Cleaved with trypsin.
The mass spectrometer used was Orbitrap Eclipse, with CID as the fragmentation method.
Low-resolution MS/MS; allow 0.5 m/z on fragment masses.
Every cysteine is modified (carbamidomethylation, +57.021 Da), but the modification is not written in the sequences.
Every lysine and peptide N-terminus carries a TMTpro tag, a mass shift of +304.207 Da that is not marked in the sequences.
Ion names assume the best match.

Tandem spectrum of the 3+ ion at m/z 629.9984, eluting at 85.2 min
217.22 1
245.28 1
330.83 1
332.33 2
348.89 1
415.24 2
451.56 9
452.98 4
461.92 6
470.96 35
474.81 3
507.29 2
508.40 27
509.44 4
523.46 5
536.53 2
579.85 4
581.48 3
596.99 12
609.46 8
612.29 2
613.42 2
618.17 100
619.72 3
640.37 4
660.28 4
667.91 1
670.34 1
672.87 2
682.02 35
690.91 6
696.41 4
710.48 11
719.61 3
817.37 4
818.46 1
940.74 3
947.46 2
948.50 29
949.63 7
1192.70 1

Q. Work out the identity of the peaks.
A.
451.56	y(1) +K
508.40	y(2) +G
609.46	y(3) +T
696.41	y(4) +S
940.74	y(6) +PF
470.96	y(6)²⁺
536.53	y(7)²⁺ +M
507.29	b(2) +SD
670.34	b(3) +Y
817.37	b(4) +F
948.50	b(5) +M
474.81	b(5)²⁺
523.46	b(6)²⁺ +P
1192.70	b(7) +F
596.99	b(7)²⁺
640.37	b(8)²⁺ +S
690.91	b(9)²⁺ +T
719.61	b(10)²⁺ +G
461.92	y(6)-H2O²⁺
682.02	b(9)-H2O²⁺
710.48	b(10)-H2O²⁺
509.44	y(2)+i
818.46	b(4)+i
949.63	b(5)+i

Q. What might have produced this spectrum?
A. SDYFMPFSTGK, 99%

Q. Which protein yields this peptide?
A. Cytochrome P450 2C50 (Cyp2c50, Q91X77), residues 422 to 432 (other genes whose proteins hold it: 2).

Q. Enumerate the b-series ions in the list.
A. b2, b3, b4, b5, b6, b7, b8, b9 and b10.

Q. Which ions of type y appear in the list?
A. y1, y2, y3, y4, y6 and y7.

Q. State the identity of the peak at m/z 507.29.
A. The signal at m/z 507.29 corresponds to b(2), namely the first 2 residues (SD), charge 1+.